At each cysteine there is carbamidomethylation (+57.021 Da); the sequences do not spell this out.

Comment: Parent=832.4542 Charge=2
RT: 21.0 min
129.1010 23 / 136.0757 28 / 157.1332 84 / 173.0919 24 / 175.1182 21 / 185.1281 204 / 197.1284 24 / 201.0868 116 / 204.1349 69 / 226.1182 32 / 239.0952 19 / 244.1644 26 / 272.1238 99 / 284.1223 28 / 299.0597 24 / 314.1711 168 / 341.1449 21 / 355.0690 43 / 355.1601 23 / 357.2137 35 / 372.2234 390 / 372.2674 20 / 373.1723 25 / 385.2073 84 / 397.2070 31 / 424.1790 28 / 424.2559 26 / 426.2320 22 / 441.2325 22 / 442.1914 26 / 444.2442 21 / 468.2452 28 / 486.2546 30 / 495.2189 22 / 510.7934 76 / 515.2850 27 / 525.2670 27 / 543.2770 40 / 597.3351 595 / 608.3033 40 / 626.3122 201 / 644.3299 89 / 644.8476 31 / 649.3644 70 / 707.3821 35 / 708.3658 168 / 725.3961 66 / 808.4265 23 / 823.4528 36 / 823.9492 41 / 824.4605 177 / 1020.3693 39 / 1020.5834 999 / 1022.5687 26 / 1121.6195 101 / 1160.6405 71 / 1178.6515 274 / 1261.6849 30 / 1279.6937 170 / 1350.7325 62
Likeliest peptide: LAEATGTPVVQPQPAGK
Estimated confidence: very strong
Not ruled out: none close
PTMs: none
Mass error: -0.1 ppm
Share of listed intensity explained: 89%
Backbone bonds with an ion: 11 of 16
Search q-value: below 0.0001
Organism: Nezara viridula
Neutral mass: 1662.894 Da
Order not fixed by the main ion series: L1-A2, P8-V9, P12-Q13, P14-A15, G16-K17
Assigned peaks:
* 129.1010 = y1-H2O
* 157.1332 = a2
* 173.0919 = int. AT
* 185.1281 = b2
* 197.1284 = int. PV
* 201.0868 = int. AE
* 204.1349 = y2
* 226.1182 = int. QP
* 272.1238 = int. AEA
* 314.1711 = b3
* 357.2137 = a4
* 372.2234 = y4
* 373.1723 = int. AEAT
* 385.2073 = b4
* 424.2559 = int. PVVQ
* 468.2452 = b5-H2O
* 486.2546 = b5
* 510.7934 = y10^2+
* 515.2850 = a6
* 525.2670 = b6-H2O
* 543.2770 = b6
* 597.3351 = y6
* 626.3122 = b7-H2O
* 644.3299 = b7
* 649.3644 = int. PVVQPQ
* 708.3658 = y7-NH3
* 725.3961 = y7
* 823.4528 = p-H2O^2+
* 823.9492 = p-H2O^2+ 13C
* 824.4605 = y8
* 1020.5834 = y10
* 1121.6195 = y11
* 1160.6405 = y12-H2O
* 1178.6515 = y12
* 1261.6849 = y13-H2O
* 1279.6937 = y13
* 1350.7325 = y14

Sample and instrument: Sample species: Nezara viridula. The sample: material: salivary glands; sex and stage: mature female; extract: soluble protein extract, trypsin digest. The digestion used trypsin. The spectra were recorded on Q Exactive Plus.